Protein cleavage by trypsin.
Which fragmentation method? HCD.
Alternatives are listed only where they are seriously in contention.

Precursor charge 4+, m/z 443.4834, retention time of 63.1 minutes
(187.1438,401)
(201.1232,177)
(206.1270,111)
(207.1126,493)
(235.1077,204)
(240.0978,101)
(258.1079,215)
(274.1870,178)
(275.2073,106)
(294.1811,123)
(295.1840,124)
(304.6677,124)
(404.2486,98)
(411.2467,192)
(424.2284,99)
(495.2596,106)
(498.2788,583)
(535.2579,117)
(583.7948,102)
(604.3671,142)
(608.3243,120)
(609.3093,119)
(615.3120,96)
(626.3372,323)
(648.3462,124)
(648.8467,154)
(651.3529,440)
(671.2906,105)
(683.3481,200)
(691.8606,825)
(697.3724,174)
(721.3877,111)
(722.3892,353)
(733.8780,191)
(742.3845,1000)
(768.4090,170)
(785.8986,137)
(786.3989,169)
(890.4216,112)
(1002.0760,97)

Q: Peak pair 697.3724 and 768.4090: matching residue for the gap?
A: Peak-to-peak difference 71.0366; matches alanine (A), residue mass 71.0371.

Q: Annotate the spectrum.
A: b2 201.1232, y3++ 206.1270, y2 274.1870, y5-H2O++ 304.6677, y3 411.2467, y13+++ 495.2596, y4 498.2788, y5-H2O 608.3243, y5-NH3 609.3093, y5 626.3372, y11++ 648.3462, y11++ iso1 648.8467, y12-NH3++ 683.3481, y12++ 691.8606, y6 697.3724, y13-NH3++ 733.8780, y13++ 742.3845, y7 768.4090, y14++ 785.8986, y14++ iso1 786.3989

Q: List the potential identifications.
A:
#1 ISSTSIREEAAQSHVR	almost certain

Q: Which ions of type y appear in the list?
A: y2, y3, y4, y5, y6, y7, y11, y12, y13 and y14.

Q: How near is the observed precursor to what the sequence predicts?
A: Theoretical m/z 443.4828; mass error +1.4 ppm.